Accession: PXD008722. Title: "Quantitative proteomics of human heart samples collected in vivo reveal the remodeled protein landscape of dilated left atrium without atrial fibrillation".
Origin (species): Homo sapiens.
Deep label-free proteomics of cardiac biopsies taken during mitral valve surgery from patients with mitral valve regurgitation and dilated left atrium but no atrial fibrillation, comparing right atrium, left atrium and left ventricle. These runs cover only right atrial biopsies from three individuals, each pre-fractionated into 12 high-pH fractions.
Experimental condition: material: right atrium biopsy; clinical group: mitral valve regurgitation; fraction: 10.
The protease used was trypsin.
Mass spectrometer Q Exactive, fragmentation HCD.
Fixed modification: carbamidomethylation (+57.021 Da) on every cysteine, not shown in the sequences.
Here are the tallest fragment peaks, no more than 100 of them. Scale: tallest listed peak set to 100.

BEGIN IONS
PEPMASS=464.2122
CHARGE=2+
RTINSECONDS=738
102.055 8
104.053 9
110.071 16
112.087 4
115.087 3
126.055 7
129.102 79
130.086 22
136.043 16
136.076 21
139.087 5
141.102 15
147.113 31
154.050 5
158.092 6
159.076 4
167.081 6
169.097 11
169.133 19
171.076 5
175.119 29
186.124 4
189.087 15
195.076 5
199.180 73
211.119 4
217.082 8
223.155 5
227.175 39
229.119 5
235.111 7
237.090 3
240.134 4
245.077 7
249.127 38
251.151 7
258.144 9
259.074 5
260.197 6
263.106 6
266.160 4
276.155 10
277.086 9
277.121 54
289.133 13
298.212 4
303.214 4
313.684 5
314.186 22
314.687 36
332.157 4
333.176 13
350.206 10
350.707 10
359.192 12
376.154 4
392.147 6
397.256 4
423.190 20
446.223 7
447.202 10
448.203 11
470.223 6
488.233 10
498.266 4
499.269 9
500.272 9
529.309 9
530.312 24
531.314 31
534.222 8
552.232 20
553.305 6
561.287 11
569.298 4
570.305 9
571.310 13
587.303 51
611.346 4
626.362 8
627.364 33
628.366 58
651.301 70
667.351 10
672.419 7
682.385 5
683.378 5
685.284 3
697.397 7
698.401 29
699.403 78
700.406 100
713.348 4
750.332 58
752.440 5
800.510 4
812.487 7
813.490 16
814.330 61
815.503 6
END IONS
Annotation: 129.10 (y1-H2O), 651.30 (y5), 814.33 (y6), 750.33 (y6-CH4SO), 277.12 (b2), 587.30 (y5-CH4SO), 249.13 (a2), 147.11 (y1), 130.09 (y1-NH3), 552.23 (y4), 423.19 (y3), 359.19 (y3-CH4SO), 488.23 (y4-CH4SO), 276.16 (y2), 104.05 (immonium M), 258.14 (y2-H2O), 102.06 (immonium E), 534.22 (y4-H2O), 392.15 (internal M[+31.9898]VE), 376.15 (internal VEM[+15.9949])
Top candidate: LM[+31.9898]VEM[+15.9949]EK
Assignment confidence: 0.90
Molecular formula: C37H66N8O15S2; Bonds covered: 6 of 6; Taxon: Homo sapiens; Observed mass: 926.410 Da; Order not shown by the fragments: none